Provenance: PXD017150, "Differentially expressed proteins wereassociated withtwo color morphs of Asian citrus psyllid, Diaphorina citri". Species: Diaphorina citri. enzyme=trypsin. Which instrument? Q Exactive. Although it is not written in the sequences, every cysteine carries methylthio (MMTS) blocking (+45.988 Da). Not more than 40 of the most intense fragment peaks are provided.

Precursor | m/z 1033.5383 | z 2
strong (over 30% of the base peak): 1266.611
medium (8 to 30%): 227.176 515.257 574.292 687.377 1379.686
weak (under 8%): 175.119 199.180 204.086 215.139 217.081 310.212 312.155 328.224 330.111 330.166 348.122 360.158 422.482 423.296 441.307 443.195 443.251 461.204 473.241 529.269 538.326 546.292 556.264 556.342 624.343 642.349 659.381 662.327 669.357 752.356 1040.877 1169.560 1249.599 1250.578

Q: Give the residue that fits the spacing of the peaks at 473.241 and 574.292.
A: The gap is 101.051, which matches threonine (T), residue mass 101.048.

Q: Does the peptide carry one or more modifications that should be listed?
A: No modifications to list.

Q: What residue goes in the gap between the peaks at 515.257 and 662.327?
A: Taking the difference yields 147.070, in agreement with phenylalanine (F), residue mass 147.068.

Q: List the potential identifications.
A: {"LIMDTLIPGSSYLFPNER": "99%"}

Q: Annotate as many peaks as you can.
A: 175.119 y1+, 199.180 a2+, 215.139 internal TL, 217.081 internal DT, 227.176 b2+, 310.212 internal TLI-H2O, 312.155 internal DTL-H2O, 328.224 internal TLI, 330.111 internal MDT-H2O, 330.166 internal DTL, 348.122 internal MDT, 360.158 internal IMD, 443.251 internal DTLI, 461.204 internal IMDT, 473.241 b4+, 515.257 y4+, 574.292 b5+, 659.381 a6+, 662.327 y5+, 687.377 b6+, 1169.560 y10+, 1266.611 y11+, 1379.686 y12+

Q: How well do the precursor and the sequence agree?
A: The error is +3.2 ppm, given a calculated m/z of 1033.5350.

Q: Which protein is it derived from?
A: Uncharacterized protein LOC103515247 (LOC103515247, A0A3Q0J5N6), residues 113 to 130.